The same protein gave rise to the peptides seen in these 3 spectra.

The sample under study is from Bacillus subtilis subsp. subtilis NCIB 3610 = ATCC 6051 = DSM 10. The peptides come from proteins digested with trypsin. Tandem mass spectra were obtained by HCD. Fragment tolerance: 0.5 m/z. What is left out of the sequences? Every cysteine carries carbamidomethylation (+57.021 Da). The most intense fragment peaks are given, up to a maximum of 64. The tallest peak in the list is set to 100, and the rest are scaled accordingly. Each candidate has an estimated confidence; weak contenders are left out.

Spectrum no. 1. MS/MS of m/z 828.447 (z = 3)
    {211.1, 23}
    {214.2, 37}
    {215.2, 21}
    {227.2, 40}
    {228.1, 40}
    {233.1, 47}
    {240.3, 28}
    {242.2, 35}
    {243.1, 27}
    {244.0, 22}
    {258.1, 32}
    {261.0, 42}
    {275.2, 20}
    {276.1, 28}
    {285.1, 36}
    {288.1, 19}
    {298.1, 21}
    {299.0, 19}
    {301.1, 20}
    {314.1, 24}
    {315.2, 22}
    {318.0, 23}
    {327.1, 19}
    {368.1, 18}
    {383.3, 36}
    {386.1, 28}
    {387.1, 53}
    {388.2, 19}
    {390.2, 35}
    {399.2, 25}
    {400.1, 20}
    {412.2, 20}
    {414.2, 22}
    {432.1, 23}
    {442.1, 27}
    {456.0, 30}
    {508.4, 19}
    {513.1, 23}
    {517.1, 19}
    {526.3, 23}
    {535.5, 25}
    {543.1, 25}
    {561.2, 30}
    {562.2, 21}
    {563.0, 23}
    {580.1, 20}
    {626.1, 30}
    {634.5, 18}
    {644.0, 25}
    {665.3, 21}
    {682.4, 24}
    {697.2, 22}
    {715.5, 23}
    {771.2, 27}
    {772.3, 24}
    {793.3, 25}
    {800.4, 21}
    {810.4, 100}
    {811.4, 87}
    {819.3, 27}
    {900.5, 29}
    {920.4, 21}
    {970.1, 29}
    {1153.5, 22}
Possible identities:
- LNGFIFQNVSLSENGAASVFIKK 99%
Labelled peaks:
b2-NH3	211.1
y2	275.2
b3	285.1
y5²⁺	318.0
b4-H2O	414.2
b4	432.1
y4	535.5
y12²⁺	626.1
y5	634.5
y13²⁺	682.4
y9	920.4
y18²⁺	970.1

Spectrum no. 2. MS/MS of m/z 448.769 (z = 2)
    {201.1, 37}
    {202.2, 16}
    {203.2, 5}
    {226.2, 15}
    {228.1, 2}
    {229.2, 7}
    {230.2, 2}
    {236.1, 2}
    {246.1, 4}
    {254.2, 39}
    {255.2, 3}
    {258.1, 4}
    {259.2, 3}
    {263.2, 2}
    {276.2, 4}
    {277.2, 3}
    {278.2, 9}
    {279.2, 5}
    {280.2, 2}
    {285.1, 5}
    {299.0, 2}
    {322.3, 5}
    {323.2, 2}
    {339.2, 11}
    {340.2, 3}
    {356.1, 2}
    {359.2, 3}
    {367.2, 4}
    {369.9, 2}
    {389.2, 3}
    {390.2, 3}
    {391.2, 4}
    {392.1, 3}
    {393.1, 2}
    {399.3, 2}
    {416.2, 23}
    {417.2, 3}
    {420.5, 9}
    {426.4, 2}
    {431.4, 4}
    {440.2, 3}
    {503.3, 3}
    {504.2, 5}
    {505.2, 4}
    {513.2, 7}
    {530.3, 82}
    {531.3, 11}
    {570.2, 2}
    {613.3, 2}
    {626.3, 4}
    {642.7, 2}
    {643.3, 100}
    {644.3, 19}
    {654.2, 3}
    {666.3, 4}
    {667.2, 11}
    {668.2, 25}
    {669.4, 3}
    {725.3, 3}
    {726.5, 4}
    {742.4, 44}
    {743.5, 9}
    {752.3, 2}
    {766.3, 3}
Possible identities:
- GPVINGLAR 99%
Labelled peaks:
a3	226.2
y2-H2O	228.1
b3-H2O	236.1
y2	246.1
b3	254.2
a4	339.2
y3	359.2
b4	367.2
y4-NH3	399.3
y4	416.2
y4 iso1	417.2
y8²⁺	420.5
y5-NH3	513.2
y5	530.3
y5 iso1	531.3
y6	643.3
y6 iso1	644.3
y7	742.4
y7 iso1	743.5

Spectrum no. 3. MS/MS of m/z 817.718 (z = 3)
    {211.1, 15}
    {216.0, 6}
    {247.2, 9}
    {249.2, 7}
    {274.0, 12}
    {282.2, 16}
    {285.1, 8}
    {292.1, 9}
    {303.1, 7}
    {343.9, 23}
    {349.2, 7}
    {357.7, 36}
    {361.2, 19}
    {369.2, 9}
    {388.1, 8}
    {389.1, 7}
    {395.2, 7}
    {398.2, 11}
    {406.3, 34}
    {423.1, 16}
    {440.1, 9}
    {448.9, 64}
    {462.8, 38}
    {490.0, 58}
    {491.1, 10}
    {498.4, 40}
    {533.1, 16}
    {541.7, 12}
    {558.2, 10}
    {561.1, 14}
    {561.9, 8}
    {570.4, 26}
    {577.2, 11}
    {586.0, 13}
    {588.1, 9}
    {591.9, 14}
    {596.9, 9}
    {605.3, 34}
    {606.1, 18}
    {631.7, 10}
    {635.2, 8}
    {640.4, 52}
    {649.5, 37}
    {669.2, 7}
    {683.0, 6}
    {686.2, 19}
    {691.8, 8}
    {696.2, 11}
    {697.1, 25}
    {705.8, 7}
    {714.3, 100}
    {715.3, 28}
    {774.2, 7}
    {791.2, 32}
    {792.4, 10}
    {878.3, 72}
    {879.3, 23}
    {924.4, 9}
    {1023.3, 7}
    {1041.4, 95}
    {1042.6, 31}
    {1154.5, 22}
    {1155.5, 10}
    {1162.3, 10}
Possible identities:
- KYNGGGHPLASGASIYSWDEADR 99%
Labelled peaks:
b2-H2O	274.0
b2	292.1
y5²⁺	303.1
b7²⁺	357.7
y3	361.2
b3 or b8²⁺	406.3
b9²⁺	462.8
y4	490.0
y4 iso1	491.1
b10²⁺	498.4
b11²⁺	541.7
b12²⁺	570.4
b6	577.2
y5-NH3	588.1
b13-H2O²⁺	596.9
y5	605.3
b14-H2O²⁺	640.4
b14²⁺	649.5
y20³⁺	683.0
b7-H2O	696.2
b15²⁺	705.8
b7	714.3
b7 iso1	715.3
y6-NH3	774.2
y6	791.2
y6 iso1	792.4
y7	878.3
y7 iso1	879.3
b9	924.4
y8	1041.4
y8 iso1	1042.6
y9	1154.5
y9 iso1	1155.5
y22²⁺	1162.3

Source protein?
Bifunctional oligoribonuclease and PAP phosphatase NrnA (nrnA, O34600).

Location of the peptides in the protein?
LNGFIFQNVSLSENGAASVFIKK (200-222), GPVINGLAR (269-277), KYNGGGHPLASGASIYSWDEADR (278-300).

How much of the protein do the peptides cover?
They cover 18% of the protein, 55 of its 313 residues.